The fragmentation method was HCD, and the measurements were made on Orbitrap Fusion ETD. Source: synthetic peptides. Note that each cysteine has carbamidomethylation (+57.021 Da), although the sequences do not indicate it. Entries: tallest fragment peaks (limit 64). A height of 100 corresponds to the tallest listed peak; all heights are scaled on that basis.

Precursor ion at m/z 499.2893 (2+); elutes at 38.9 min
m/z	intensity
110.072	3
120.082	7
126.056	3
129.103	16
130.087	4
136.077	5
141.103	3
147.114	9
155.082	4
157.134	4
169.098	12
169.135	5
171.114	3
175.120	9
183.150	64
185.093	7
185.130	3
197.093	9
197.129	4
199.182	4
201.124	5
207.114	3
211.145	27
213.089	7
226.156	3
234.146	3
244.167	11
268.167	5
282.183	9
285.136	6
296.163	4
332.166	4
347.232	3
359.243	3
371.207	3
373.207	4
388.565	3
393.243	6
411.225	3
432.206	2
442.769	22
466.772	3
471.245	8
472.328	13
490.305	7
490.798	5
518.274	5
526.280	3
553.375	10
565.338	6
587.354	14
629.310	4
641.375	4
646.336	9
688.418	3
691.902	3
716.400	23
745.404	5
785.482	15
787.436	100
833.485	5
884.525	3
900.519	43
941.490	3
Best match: PLAEDLLAR, 99%
Modified residues: none
Precursor mass error: +3.7 ppm
Cleavages seen: 7 of 8
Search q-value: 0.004
Neutral mass: 996.564 Da
What each peak is: 157.134 -> internal LA-CO; 175.120 -> y1; 183.150 -> a2; 185.130 -> internal LA; 211.145 -> b2; 282.183 -> b3; 359.243 -> y3; 411.225 -> b4; 471.245 -> internal EDLL; 472.328 -> y4; 587.354 -> y5; 716.400 -> y6; 787.436 -> y7; 900.519 -> y8